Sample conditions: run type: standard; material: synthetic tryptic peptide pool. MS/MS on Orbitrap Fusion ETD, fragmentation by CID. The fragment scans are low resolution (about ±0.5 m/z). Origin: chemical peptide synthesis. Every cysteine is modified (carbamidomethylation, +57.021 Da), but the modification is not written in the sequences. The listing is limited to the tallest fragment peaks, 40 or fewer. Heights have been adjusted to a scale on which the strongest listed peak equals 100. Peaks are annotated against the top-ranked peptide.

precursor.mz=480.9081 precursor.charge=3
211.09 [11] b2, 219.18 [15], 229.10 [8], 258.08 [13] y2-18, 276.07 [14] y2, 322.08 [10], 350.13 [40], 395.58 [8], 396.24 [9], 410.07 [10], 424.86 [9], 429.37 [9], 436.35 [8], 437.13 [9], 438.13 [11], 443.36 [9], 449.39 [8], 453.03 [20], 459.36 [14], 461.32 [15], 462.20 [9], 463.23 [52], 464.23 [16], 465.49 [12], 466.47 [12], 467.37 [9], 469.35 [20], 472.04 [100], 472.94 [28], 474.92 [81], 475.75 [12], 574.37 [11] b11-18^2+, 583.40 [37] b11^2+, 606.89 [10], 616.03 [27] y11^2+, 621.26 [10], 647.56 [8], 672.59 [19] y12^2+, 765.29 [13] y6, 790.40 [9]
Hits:
1) PLAGHSLSWTDEK (almost certain)
Precursor mass error: -1.4 ppm; Intensity explained: 19%; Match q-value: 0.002; Precursor neutral mass: 1439.702 Da